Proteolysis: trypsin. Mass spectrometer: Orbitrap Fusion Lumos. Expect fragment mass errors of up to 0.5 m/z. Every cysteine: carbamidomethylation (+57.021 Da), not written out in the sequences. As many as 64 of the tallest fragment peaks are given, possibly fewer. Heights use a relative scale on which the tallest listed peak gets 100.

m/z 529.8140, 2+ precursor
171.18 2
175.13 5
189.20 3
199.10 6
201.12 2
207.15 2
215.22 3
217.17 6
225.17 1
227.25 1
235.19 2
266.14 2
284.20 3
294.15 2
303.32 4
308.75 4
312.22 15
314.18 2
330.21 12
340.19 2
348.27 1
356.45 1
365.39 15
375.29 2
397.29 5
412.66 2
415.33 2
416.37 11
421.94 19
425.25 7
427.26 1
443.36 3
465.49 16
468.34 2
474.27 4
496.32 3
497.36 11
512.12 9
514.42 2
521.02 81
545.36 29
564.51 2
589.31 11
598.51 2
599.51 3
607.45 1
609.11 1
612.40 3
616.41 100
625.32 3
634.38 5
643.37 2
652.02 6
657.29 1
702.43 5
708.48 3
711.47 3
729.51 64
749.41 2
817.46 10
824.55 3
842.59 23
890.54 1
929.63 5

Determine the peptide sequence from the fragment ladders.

The 2+ precursor ion, m/z 529.8140, has neutral mass 1057.613 Da.

Stepping through the y ions from the C-terminus, beginning from water plus a proton (19.018):
y1 175.13: +156.11 = R
y2 303.32: +128.19 = K/Q
y3 416.37: +113.05 = L/I
y4 545.36: +128.99 = E
y5 616.41: +71.05 = A
y6 729.51: +113.10 = L/I
y7 842.59: +113.08 = L/I
y8 929.63: +87.04 = S
From the last y ion up to MH+: 128.99 = E

The b series goes from the N-terminus, and its starting value is a proton (1.007):
b2 217.17: +216.16 = a gap (could be D + T, or E + S, in either order)
b3 330.21: +113.04 = L/I
b4 443.36: +113.15 = L/I
b5 514.42: +71.06 = A
b6 643.37: +128.95 = E
The whole peptide (MH+ - H2O) lies 397.24 above the last b ion, matching unidentified residues

The sequence assigned to this spectrum is ESLLAELKR, and its computed mass is 1057.613 Da. These steps cannot tell L from I or K from Q.

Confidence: confident
Peak identities: 175.13 -> y1; 189.20 -> a2; 199.10 -> b2-H2O; 217.17 -> b2; 303.32 -> y2; 308.75 -> y5++; 312.22 -> b3-H2O; 330.21 -> b3; 365.39 -> y6++; 415.33 -> a4; 416.37 -> y3; 421.94 -> y7++; 425.25 -> b4-H2O; 443.36 -> b4; 465.49 -> y8++; 496.32 -> b5-H2O; 514.42 -> b5; 521.02 -> precursor-H2O++; 545.36 -> y4; 616.41 -> y5; 625.32 -> b6-H2O; 643.37 -> b6; 711.47 -> y6-H2O; 729.51 -> y6; 824.55 -> y7-H2O; 842.59 -> y7; 929.63 -> y8